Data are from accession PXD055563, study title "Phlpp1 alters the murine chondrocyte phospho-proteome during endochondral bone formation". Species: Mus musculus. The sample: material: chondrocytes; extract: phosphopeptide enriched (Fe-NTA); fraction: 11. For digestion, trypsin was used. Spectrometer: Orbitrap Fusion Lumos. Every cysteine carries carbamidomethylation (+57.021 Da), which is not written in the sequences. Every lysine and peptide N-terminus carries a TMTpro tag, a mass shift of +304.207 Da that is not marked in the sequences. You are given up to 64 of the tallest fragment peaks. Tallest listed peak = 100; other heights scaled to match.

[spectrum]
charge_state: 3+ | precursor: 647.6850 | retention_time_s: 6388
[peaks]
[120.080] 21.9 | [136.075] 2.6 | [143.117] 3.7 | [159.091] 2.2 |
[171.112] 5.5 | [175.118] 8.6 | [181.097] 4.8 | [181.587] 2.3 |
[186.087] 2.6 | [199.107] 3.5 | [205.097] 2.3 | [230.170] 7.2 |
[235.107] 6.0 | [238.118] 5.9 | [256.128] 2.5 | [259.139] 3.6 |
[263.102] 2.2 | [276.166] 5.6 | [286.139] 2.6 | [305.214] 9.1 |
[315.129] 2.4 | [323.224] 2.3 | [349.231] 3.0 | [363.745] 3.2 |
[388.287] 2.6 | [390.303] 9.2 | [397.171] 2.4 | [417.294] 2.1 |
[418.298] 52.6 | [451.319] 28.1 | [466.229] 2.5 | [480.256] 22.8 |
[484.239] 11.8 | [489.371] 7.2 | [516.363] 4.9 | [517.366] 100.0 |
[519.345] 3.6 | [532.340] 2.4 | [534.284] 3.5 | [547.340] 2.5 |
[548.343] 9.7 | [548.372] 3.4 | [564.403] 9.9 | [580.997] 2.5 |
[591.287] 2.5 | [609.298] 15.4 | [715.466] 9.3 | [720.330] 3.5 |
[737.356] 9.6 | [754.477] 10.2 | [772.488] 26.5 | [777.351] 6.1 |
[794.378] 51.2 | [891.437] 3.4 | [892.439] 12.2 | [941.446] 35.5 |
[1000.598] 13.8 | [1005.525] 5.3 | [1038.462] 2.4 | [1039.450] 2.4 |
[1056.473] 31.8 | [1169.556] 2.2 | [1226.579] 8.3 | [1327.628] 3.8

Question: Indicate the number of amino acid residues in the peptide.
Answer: 15 residues.

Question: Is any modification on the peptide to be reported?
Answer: No, none.

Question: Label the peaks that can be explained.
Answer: 120.080 = immonium F; 143.117 = int GL-28; 171.112 = int GL; 175.118 = y(1); 181.097 = int PT-18; 186.087 = int GQ; 199.107 = int PT; 205.097 = int FG; 235.107 = int DF-28; 238.118 = int PTG-18; 256.128 = int PTG; 259.139 = y(2)-17; 263.102 = int DF; 276.166 = y(2); 286.139 = int GLD; 305.214 = intact tag; 315.129 = int GQE; 390.303 = a(1); 418.298 = b(1); 480.256 = y(4); 484.239 = int PTGLD; 489.371 = a(2); 517.366 = b(2); 591.287 = y(5)-18; 609.298 = y(5); 715.466 = b(4); 720.330 = y(6)-17; 737.356 = y(6); 754.477 = b(5)-18; 772.488 = b(5); 777.351 = y(7)-17; 794.378 = y(7); 941.446 = y(8); 1000.598 = b(7); 1038.462 = y(9)-18; 1039.450 = y(9)-17; 1056.473 = y(9); 1169.556 = y(10); 1226.579 = y(11); 1327.628 = y(12)

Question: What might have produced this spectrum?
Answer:
1. LVPTGLDFGQEGFTR (prob. 0.99)

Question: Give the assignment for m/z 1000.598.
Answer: The ion observed at m/z 1000.598 is b(7). It represents the first 7 residues (LVPTGLD), charge 1+.